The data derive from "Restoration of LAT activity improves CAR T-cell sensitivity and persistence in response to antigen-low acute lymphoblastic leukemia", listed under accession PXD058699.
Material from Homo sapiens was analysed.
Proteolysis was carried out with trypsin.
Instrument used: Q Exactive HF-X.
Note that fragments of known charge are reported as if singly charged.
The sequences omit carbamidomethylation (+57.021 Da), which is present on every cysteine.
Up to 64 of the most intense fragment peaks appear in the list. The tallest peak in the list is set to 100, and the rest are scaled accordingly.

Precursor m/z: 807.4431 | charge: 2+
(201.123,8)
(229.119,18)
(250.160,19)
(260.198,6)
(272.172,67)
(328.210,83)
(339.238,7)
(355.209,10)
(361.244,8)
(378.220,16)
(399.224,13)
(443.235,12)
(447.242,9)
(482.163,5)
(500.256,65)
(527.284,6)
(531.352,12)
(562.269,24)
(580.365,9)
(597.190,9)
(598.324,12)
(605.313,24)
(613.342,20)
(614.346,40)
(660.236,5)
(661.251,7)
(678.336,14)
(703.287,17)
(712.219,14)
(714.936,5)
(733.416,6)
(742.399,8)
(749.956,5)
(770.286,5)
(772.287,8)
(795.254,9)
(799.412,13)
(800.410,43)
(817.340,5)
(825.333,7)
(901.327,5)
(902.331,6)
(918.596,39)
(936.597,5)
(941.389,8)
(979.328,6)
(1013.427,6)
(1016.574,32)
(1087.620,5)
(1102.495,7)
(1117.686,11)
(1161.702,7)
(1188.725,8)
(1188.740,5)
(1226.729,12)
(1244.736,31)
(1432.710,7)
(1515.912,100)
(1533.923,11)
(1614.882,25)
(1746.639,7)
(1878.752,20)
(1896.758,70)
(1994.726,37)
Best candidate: DLVAQAPLKPKT(+79.97)PR
Estimated confidence: confident, 99%
Chemical formula: C69H121N20O22P
Protein match: Metastasis-associated protein MTA2 (MTA2, O94776)
Precursor neutral mass: 1612.872 Da
Order not fixed by the main ion series: D1-L2, V3-A4, P7-K9, P10-K11, P13-R14
Fragment ions:
ion	m/z
a2	201.123
b2	229.119
y2	272.172
int PLK	339.238
y3-H3PO4	355.209
b4	399.224
b5	527.284
y5-H3PO4	580.365
b6	598.324
y5	678.336
y8-H3PO4	918.596
y8	1016.574
y10-H3PO4	1117.686
b11	1161.702
y11-H3PO4	1188.725
b12-H3PO4	1244.736